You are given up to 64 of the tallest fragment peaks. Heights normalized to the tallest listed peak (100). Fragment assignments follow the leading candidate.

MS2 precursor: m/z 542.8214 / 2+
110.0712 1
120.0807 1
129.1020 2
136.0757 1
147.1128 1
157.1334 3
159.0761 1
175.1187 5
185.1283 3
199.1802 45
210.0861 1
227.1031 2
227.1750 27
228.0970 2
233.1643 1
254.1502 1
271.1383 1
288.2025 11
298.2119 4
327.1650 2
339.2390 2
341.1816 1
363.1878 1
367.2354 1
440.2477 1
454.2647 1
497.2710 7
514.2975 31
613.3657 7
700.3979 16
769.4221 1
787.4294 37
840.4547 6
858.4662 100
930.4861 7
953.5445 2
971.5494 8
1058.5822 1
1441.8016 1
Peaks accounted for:
| m/z | ion |
|---|---|
| 157.1334 | internal LA-CO |
| 159.0761 | internal AS |
| 175.1187 | y1 |
| 185.1283 | internal LA |
| 199.1802 | a2 |
| 227.1031 | internal PE |
| 227.1750 | b2 |
| 288.2025 | y2 |
| 298.2119 | b3 |
| 367.2354 | b4-H2O |
| 454.2647 | b5-H2O |
| 497.2710 | y4-NH3 |
| 514.2975 | y4 |
| 613.3657 | y5 |
| 700.3979 | y6 |
| 769.4221 | y7-H2O |
| 787.4294 | y7 |
| 840.4547 | y8-H2O |
| 858.4662 | y8 |
| 953.5445 | y9-H2O |
| 971.5494 | y9 |
Candidate sequences: {"LLASSVPELR": "near certain"}
Formula: C48H85N13O15
Monoisotopic mass: 1083.6288 Da
Bond coverage: 8 of 9
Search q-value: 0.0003
Observed mass: 1083.628 Da
Order not fixed by the main ion series: P7-E8

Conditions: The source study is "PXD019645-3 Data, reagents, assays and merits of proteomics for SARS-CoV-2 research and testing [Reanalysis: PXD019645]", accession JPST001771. Sample conditions: material: cells. Protease for the digest: trypsin. Run on Orbitrap Fusion Lumos.